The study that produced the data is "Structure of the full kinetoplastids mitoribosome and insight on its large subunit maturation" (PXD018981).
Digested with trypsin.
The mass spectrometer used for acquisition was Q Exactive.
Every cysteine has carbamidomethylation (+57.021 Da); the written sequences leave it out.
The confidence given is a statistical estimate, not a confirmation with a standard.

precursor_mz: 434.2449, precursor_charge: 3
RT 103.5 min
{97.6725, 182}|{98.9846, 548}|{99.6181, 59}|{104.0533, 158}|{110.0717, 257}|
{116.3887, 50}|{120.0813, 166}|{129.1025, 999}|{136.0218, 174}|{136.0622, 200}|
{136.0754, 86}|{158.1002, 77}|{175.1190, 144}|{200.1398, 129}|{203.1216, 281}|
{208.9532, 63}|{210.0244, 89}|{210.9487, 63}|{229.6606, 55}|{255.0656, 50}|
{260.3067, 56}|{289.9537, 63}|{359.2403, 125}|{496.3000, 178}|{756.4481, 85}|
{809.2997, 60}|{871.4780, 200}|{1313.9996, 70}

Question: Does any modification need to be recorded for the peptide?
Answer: Modifications to report: none.

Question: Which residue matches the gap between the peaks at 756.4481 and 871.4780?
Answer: Peak-to-peak difference 115.0299; matches aspartate (D), residue mass 115.0269.

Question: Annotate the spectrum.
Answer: 175.1190 = y1 +R, 359.2403 = y3 +AL, 496.3000 = y4 +H, 756.4481 = y6 +FL, 871.4780 = y7 +D, 200.1398 = b2 +AK, 104.0533 = immonium M, 110.0717 = immonium H, 120.0813 = immonium F

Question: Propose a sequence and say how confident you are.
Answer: AKMVDFLHALR [0.99]

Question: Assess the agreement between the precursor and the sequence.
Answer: Taking 434.2447 as the calculated m/z, the error equals +0.5 ppm.

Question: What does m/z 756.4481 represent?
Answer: The peak at m/z 756.4481 comes from y6, that is, the last 6 residues (FLHALR), charge 1+.

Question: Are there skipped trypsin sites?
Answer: After K2; 1 in total.

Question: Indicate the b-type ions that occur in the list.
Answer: b2.